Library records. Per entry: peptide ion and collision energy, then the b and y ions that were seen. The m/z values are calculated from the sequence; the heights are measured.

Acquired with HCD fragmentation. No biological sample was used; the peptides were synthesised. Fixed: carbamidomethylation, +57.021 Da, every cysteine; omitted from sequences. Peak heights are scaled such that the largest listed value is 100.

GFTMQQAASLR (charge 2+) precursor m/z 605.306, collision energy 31
-----
175.119	14.8 y1
205.097	40.9 b2
288.203	8.0 y2
306.145	48.2 b3
323.188	0.4 y6++
375.235	26.9 y3
387.217	5.8 y7++
437.185	2.5 b4
446.272	32.3 y4
452.737	5.1 y8++
503.261	2.3 y9++
517.309	54.5 y5
565.244	1.7 b5
645.368	81.0 y6
693.302	1.4 b6
764.340	0.7 b7
773.426	100.0 y7
835.377	0.6 b8
904.467	43.6 y8
1005.515	30.6 y9
-----

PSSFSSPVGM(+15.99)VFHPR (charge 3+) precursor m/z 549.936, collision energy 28
-----
175.119	11.7 y1
185.092	52.3 b2
205.119	5.4 y3++
272.124	13.7 b3
272.172	68.8 y2
278.653	9.1 y4++
328.187	4.7 y5++
401.705	13.8 y6++
409.231	39.6 y3
419.193	13.1 b4
430.216	48.7 y7++
479.750	4.6 y8++
506.225	5.5 b5
528.276	100.0 y9++
556.299	62.9 y4
571.792	34.8 y10++
593.257	28.1 b6
615.308	43.8 y11++
655.367	40.8 y5
688.843	20.8 y12++
732.359	67.6 y13++
775.875	68.4 y14++
789.378	9.1 b8
802.403	11.0 y6
846.399	14.0 b9
859.424	54.5 y7
993.435	11.4 b10
1055.546	20.7 y9
1229.609	4.6 y11
-----

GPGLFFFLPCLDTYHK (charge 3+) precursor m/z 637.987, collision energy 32
-----
147.113	8.1 y1
155.081	23.1 b2
212.103	44.8 b3
274.645	1.7 y4++
284.172	19.8 y2
325.187	14.4 b4
332.158	0.5 y5++
388.701	1.8 y6++
447.235	8.8 y3
468.716	4.0 y7++
472.255	12.4 b5
517.242	85.7 y8++
548.283	16.4 y4
573.784	9.9 y9++
619.324	22.8 b6
647.318	1.6 y10++
663.310	21.3 y5
720.853	1.6 y11++
766.392	17.7 b7
776.394	22.9 y6
879.476	9.2 b8
936.424	18.9 y7
976.529	0.4 b9
1033.477	100.0 y8
1136.560	0.9 b10
1146.561	8.6 y9
1293.630	6.3 y10
1440.698	1.2 y11
-----

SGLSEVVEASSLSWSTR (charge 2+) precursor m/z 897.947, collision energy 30
-----
175.119	9.1 y1
258.145	12.1 b3
276.167	2.4 y2
345.177	4.5 b4
363.199	13.5 y3
474.219	16.7 b5
549.278	10.7 y4
573.288	19.8 b6
636.310	23.6 y5
672.356	11.6 b7
749.394	11.4 y6
801.399	7.6 b8
836.426	22.9 y7
872.436	7.1 b9
923.458	50.3 y8
994.495	62.1 y9
1123.538	100.0 y10
1222.606	89.4 y11
1321.675	34.4 y12
1450.717	11.5 y13
-----

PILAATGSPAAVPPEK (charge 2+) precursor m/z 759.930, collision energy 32
-----
147.113	7.8 y1
211.144	33.2 b2
324.228	20.3 b3
373.208	7.9 y3
395.265	12.5 b4
466.302	5.2 b5
470.261	100.0 y4
569.329	4.0 y5
640.366	2.5 y6
711.404	2.8 y7
808.456	8.2 y8
952.510	8.3 y10
1053.557	8.2 y11
1124.595	8.8 y12
1195.632	7.3 y13
1308.716	5.3 y14
-----

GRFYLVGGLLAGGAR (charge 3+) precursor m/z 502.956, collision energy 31
-----
175.119	8.3 y1
216.122	0.9 y5++
246.156	0.7 y2
272.664	5.0 y6++
303.178	6.3 y3
319.176	0.9 b5++
360.199	70.6 y4
361.198	9.6 b3
368.711	0.5 b6++
397.221	1.1 b7++
425.732	4.0 b8++
431.236	100.0 y5
482.274	4.3 b9++
524.262	3.9 b4
544.320	46.9 y6
574.335	0.5 b11++
637.346	17.9 b5
714.426	4.2 y8
736.414	12.8 b6
771.447	19.0 y9
793.436	41.8 b7
850.457	52.1 b8
870.516	2.3 y10
963.541	47.7 b9
1076.625	2.8 b10
-----

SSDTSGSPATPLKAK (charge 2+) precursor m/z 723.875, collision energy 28
-----
147.113	7.9 y1
175.071	7.1 b2
218.150	12.3 y2
290.098	10.6 b3
346.245	6.1 y3
391.146	19.0 b4
413.263	3.0 y8++
456.779	1.2 y9++
459.329	1.3 y4
478.178	7.0 b5
485.290	3.0 y10++
528.806	6.9 y11++
535.199	4.7 b6
556.382	41.6 y5
579.330	26.3 y12++
622.231	18.6 b7
636.843	18.7 y13++
650.823	0.9 b14++
657.429	9.9 y6
680.359	5.9 y14++
728.466	3.7 y7
790.321	3.4 b9
825.519	100.0 y8
891.369	10.7 b10
912.551	19.5 y9
969.573	44.6 y10
1056.605	35.9 y11
1101.506	2.1 b12
1157.652	8.7 y12
1229.601	2.3 b13
1272.679	4.1 y13
1300.638	4.8 b14
-----

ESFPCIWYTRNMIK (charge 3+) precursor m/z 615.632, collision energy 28
-----
147.113	6.6 y1
217.082	3.8 b2
260.197	3.2 y2
463.250	1.7 y7++
556.289	9.0 y8++
612.832	6.8 y9++
692.847	16.4 y10++
741.373	100.0 y11++
814.907	8.1 y12++
858.423	3.0 y13++
925.492	3.0 y7
1111.572	4.1 y8
1224.656	1.7 y9
-----

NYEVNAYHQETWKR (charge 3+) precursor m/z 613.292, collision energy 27
-----
175.119	5.2 y1
278.114	21.4 b2
295.674	0.3 y4++
303.214	0.8 y2
407.156	12.0 b3
424.225	0.6 y6++
489.293	1.2 y3
492.754	5.8 y7++
506.225	1.0 b4
560.246	0.2 b9++
574.286	8.0 y8++
590.341	2.6 y4
609.804	9.5 y9++
666.826	39.5 y10++
691.305	0.4 b6
716.360	63.0 y11++
719.383	3.2 y5
780.881	100.0 y12++
832.379	0.2 b13++
847.442	5.5 y6
862.413	8.1 y13++
984.501	5.4 y7
1147.564	1.9 y8
1218.601	0.9 y9
1332.644	0.3 y10
-----